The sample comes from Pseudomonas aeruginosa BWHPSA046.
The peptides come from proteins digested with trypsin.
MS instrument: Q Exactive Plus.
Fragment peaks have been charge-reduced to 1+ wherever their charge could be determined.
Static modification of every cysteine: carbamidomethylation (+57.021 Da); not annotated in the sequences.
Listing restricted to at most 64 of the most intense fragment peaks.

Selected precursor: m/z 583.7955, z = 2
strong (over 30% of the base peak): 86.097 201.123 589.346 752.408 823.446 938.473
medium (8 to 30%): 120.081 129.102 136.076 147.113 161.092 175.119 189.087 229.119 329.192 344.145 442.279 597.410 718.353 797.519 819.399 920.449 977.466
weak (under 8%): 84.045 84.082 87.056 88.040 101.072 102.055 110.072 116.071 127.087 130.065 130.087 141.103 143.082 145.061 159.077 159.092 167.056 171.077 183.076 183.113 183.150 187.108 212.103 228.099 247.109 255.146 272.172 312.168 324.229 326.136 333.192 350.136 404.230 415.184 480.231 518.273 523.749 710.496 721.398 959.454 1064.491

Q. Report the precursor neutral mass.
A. With 1.00728 as the proton mass, (m/z − 1.00728) × 2 = 1165.576 Da.

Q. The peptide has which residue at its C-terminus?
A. Arginine [R].

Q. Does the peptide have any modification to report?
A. No, none.

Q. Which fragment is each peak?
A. 175.119 y1; 272.172 y2; 329.192 y3; 442.279 y4; 589.346 y5; 752.408 y6; 823.446 y7; 938.473 y8; 229.119 b2; 344.145 b3; 415.184 b4; 255.146 y2-NH3; 312.168 y3-NH3; 326.136 b3-H2O; 88.040 a1; 201.123 a2; 350.136 internal DAY; 86.097 Imm-L/I; 120.081 Imm-F; 136.076 Imm-Y

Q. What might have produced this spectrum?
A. DLDAYFLGPR
ID confidence: 99%

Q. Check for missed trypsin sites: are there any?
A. None.

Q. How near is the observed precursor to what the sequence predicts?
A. Error in ppm: -0.3 (calculated m/z 583.7957).

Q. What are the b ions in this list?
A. b2, b3 and b4.